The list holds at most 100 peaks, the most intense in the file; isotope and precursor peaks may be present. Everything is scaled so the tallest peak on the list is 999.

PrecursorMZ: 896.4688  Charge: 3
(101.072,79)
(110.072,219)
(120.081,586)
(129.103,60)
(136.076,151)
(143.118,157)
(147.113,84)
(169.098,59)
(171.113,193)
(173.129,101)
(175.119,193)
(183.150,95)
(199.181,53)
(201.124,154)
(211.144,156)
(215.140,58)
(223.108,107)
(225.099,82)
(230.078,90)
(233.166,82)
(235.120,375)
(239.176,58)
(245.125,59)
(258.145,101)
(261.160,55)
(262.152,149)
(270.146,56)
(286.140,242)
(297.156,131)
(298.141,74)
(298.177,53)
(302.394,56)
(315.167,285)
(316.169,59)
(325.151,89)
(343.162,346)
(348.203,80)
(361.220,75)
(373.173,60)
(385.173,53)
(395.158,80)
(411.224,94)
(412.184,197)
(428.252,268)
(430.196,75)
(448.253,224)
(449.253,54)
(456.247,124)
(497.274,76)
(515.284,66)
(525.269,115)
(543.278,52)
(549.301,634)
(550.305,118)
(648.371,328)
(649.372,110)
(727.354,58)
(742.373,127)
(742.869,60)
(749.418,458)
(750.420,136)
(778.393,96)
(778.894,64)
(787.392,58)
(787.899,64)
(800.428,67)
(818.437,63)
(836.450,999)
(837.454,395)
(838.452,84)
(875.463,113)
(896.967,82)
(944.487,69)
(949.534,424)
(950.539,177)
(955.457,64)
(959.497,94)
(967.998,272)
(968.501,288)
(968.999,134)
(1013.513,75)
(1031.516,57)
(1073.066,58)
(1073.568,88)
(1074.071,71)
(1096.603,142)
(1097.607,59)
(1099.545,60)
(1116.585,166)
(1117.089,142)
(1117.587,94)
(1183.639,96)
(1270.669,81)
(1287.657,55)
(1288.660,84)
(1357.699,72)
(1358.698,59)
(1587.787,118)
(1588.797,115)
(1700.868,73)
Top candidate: IGDGLSPLPHLTESSSFLSTVTSVSR
Confidence: 99%
Runners-up: none close
Modified residues: none
Monoisotopic mass: 2686.3814 Da
Intensity explained: 80%
Observed mass: 2686.385 Da
Stretches of unproven order: P7-L8, P9-H10, T12-E13
Peaks accounted for:
ion	m/z
immonium H	110.072
immonium F	120.081
a2	143.118
b2	171.113
int(LS-CO)	173.129
y1	175.119
int(PL-CO)	183.150
int(LS)	201.124
int(PL)	211.144
int(LT)	215.140
int(GDG)	230.078
int(FL-CO)	233.166
int(PH)	235.120
y2-NH3	245.125
a3	258.145
int(FL)	261.160
y2	262.152
b3	286.140
int(LSP)	298.177
a4	315.167
a4 M+1	316.169
b4-H2O	325.151
b4	343.162
int(LPH)	348.203
y3	361.220
int(DGLS)	373.173
a5	428.252
y4	448.253
int(PHLT)	449.253
b5	456.247
a6	515.284
b6-H2O	525.269
b6	543.278
y5	549.301
y5 M+1	550.305
y6	648.371
y6 M+1	649.372
y7	749.418
y7 M+1	750.420
b16-H2O++	787.392
b16-H2O++ M+1	787.899
y8-H2O	818.437
y8	836.450
y8 M+1	837.454
y8 M+2	838.452
y9	949.534
y9 M+1	950.539
y18++	967.998
y18++ M+1	968.501
y18++ M+2	968.999
y20++	1073.066
y20++ M+1	1073.568
y20++ M+2	1074.071
y10	1096.603
y10 M+1	1097.607
y21++	1116.585
y21++ M+1	1117.089
y21++ M+2	1117.587
y11	1183.639
y12	1270.669
y25++	1287.657
y13	1357.699
y13 M+1	1358.698
y15	1587.787
y15 M+1	1588.797
y16	1700.868

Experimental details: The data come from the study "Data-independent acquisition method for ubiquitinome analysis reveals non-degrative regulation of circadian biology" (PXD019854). The material is from Homo sapiens. The sample: strain: U2OS; material: cells; treatment: MG132 (proteasome inhibitor); dose: 10 µM; time: 4 h; medium: DMEM with 10% fetal bovine serum; extract: diGly (K-ε-GG) antibody enrichment; fraction: pool P1. Enzymatic digestion was performed using trypsin. MS instrument: Q Exactive | fragmentation: HCD.